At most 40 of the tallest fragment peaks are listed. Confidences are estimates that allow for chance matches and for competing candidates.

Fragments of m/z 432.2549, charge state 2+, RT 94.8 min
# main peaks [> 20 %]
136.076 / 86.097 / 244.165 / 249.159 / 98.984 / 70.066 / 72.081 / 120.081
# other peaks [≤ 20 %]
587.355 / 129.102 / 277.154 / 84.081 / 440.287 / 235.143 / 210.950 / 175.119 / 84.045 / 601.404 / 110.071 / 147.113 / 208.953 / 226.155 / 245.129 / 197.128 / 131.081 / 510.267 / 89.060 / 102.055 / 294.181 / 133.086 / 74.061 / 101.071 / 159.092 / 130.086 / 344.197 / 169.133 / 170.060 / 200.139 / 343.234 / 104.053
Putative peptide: YLFPVPK
How sure: 99%
Calculated monoisotopic mass: 862.4953 Da | Bond coverage: 5 of 6 | Observed mass: 862.495 Da | Order taken from the database: Y1-L2
Marked peaks:
- 70.066: P immonium
- 72.081: V immonium
- 84.081: K-NH3 immonium
- 86.097: L/I immonium
- 120.081: F immonium
- 129.102: y1-H2O
- 130.086: y1-NH3
- 136.076: Y immonium
- 147.113: y1
- 169.133: internal-PV-CO
- 197.128: internal-PV
- 226.155: y2-H2O
- 244.165: y2
- 245.129: internal-FP
- 249.159: a2
- 277.154: b2
- 294.181: y5^2
- 343.234: y3
- 344.197: internal-FPV
- 440.287: y4
- 587.355: y5

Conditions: Species listed for the study: Homo sapiens and Mus musculus. Proteins were cut into peptides with trypsin. The instrument used was Q Exactive.